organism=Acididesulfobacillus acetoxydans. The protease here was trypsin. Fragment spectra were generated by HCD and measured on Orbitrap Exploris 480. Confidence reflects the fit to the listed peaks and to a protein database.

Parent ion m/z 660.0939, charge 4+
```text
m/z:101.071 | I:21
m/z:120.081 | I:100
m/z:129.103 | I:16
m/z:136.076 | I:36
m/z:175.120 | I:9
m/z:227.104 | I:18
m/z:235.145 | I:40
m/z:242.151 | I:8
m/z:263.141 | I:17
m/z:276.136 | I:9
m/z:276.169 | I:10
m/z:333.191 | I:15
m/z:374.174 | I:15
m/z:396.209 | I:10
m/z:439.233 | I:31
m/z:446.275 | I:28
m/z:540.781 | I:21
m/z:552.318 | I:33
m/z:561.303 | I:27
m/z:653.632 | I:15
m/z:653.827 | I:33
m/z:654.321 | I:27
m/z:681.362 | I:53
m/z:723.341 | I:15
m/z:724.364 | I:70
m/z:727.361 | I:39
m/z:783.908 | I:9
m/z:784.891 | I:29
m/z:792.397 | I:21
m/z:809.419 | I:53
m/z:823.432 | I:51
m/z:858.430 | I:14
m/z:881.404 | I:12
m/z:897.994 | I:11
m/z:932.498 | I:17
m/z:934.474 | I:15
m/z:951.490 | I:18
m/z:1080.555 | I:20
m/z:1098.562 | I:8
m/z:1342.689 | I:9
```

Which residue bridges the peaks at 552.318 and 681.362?
Peak-to-peak difference 129.044; matches glutamate (E), residue mass 129.043.

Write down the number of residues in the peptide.
Peptide length = 21 residues.

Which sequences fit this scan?
YVPEKFHEQLAPEFLQELYTR
Certainty: confident

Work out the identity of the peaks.
120.08 (F immonium), 681.36 (y5), 809.42 (y6), 235.15 (a2), 136.08 (Y immonium), 552.32 (y4), 439.23 (y3), 784.89 (b13^2+), 101.07 (Q immonium), 227.10 (internal-PE), 263.14 (b2), 374.17 (internal-PEF), 858.43 (b14^2+), 276.17 (y2), 396.21 (y6-H2O^2+), 1342.69 (b11), 175.12 (y1), 242.15 (internal-QL)
Apparently also in the isolation window: ASPDQGPDLFQVYDIGTR (3+, m/z 660.32): 333.19 (y3), 446.28 (y4), 561.30 (y5), 724.36 (y6), 823.43 (y7), 881.40 (b9), 951.49 (y8), 1098.56 (y9)